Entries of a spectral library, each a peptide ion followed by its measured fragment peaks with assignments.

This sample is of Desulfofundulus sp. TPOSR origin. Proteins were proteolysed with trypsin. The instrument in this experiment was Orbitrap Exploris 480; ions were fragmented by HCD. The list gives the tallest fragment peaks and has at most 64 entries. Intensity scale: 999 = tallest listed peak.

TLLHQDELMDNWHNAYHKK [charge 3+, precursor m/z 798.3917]
104.054 136 Imm-M
110.072 999 Imm-H
129.103 533 y1-H2O
147.114 324 y1
159.093 330 Imm-W
187.145 787 a2
215.140 735 b2
251.152 255 int(LH)
266.129 133 int(HQ)
266.163 145 int(HK)
275.210 312 y2
412.271 224 y3
437.290 192 a4
449.242 316 y7 2+
465.285 277 b4
486.215 132 int(HNAY)
575.337 156 y4
593.350 123 b5
599.295 249 y9 2+
599.808 149
614.312 141
623.283 221
640.618 160
640.952 322
646.367 182 y5
657.316 117
683.649 169
689.315 839 y16 3+
715.680 121
721.354 226
722.344 246 y11 2+
727.012 377 y17 3+
740.938 206
749.690 355
760.415 435 y6
779.389 127
787.043 226
792.387 258 parent-H2O 3+
792.719 507 parent-NH3 3+
827.836 124
828.363 163
837.418 297 b7
874.428 121
874.900 161
897.470 415 y7
900.924 188 y14 2+
901.412 372 b15-NH3 2+
909.917 124 b15 2+
947.921 147
950.515 257 b8
955.943 180 y15-H2O 2+
956.428 554 y15-NH3 2+
960.426 130
964.940 398 y15 2+
991.949 194
1025.499 140
1033.477 539 y16 2+
1081.528 208 b9
1082.511 128
1090.024 212 y17 2+
1124.526 176
1142.632 315
1310.611 304 b11
1497.665 132
Certainty: confident

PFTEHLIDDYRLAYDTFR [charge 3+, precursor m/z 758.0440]
110.072 37 Imm-H
112.781 16
120.081 52 Imm-F
175.120 67 y1
217.135 251 a2
245.130 149 b2
249.125 22 int(FT)
303.148 17
305.162 17 y2-NH3
328.168 20 b3-H2O
346.177 68 b3
368.158 34 int(TEH)
423.237 210 y3
447.222 21 a4
457.212 38 b4-H2O
475.224 48 b4
481.246 22 int(TEHL)
584.288 46 a5
594.292 63 y9-NH3 2+
599.969 62
600.305 76
602.812 999 y9 2+
612.280 89 b5
637.315 19
660.324 151 y10 2+
670.665 29
676.672 84 y16 3+
697.371 23 a6
701.329 34 y5
717.838 75 y11 2+
719.688 17
725.367 88 b6
752.035 83 parent-H2O 3+
772.363 43 y6
774.383 166 y12 2+
774.881 182 y12 2+ M+1
782.387 50
824.380 29
830.924 234 y13 2+
838.453 27 b7
885.446 47 y7
899.456 306 y14 2+
925.448 52 b15 2+
925.933 44
953.474 41 b8
954.466 26
955.466 34 y15-NH3 2+
963.976 141 y15 2+
965.499 16
966.965 16 b16-H2O 2+
971.457 27
992.984 17
1005.504 29 y16-H2O 2+
1005.992 24 y16-NH3 2+
1014.502 376 y16 2+
1024.517 15 y8-NH3
1050.505 19 b9-H2O
1068.505 174 b9
1079.029 19 y17-H2O 2+
1088.038 133 y17 2+
1204.615 22 y9
1238.596 20
1375.680 21
1605.751 18
Certainty: confident

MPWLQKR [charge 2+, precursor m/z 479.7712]
102.056 33
104.053 357 Imm-M
115.087 28
116.071 14
120.081 29
125.071 29
129.103 75
130.087 12
136.076 19
143.082 13
143.118 16
147.113 15
159.092 74 Imm-W
169.134 19
170.061 11
175.120 109 y1
181.098 34
186.125 14
201.106 94 a2
201.127 13
227.104 11
229.101 40 b2
240.135 14
256.146 69 int(PW-CO)
264.681 14
272.172 17
284.141 79 int(PW)
288.204 19
303.216 23 y2
332.178 23
332.232 21
357.209 40 y5-NH3 2+
365.208 11
365.723 139 y5 2+
385.257 40
397.223 34 int(PWL)
405.737 25 y6-NH3 2+
414.250 999 y6 2+
415.182 67 b3
431.274 130 y3
455.767 22
470.763 60 parent-H2O 2+
471.755 11
522.231 50
525.276 21
527.335 17 y4-NH3
528.265 13 b4
528.354 51
534.234 27
544.360 358 y4
581.379 37
653.380 14 int(PWLQK)
663.351 25
681.304 20
713.405 36
730.438 534 y5
782.355 13
793.426 16
810.329 58
811.349 33
827.492 475 y6
827.697 11
852.539 18
855.500 14
Certainty: confident